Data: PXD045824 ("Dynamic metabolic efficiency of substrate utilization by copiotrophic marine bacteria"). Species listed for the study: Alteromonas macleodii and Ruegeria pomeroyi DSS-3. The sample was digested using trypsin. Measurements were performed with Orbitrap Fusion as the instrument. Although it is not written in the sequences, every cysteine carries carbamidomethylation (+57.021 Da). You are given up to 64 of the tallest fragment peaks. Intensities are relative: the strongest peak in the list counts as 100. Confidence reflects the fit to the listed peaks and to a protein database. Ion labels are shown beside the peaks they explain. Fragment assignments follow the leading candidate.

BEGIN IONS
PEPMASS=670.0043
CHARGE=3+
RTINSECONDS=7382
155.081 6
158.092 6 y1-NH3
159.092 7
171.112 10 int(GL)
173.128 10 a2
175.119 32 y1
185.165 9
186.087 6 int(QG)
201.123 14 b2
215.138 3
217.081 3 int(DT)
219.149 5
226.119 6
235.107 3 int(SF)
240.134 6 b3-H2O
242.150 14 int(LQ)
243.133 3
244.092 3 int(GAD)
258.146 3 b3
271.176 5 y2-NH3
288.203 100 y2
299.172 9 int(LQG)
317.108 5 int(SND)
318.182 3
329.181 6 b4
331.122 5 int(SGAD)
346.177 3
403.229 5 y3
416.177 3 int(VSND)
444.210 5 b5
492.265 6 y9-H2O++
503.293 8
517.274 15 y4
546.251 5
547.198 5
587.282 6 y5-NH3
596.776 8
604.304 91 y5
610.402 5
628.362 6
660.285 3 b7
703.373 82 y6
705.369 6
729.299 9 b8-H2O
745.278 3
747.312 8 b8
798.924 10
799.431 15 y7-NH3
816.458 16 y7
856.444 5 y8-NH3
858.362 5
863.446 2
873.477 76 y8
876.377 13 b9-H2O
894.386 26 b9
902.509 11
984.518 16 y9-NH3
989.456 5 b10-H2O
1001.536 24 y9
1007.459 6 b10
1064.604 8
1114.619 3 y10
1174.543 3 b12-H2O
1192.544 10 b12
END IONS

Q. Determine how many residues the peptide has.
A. Its length is 19 residues.

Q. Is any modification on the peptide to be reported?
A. No, none to report.

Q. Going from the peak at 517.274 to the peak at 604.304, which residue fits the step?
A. They sit 87.030 apart, and that matches serine (S) (residue mass 87.032).

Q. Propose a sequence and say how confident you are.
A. LSGADTDSFLQGLVSNDIR - 0.99

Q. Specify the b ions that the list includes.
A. b2, b3, b4, b5, b7, b8, b9, b10 and b12.

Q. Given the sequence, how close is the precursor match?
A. Theoretical m/z = 670.0042, thus error = +0.1 ppm.

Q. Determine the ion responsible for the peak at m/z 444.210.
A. The ion at m/z 444.210 is b5, corresponding to the first 5 residues (LSGAD), charge 1+.

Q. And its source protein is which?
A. Aminomethyl transferase family protein (SPO1246, Q5LU13, Ruegeria pomeroyi), residues 9 to 27.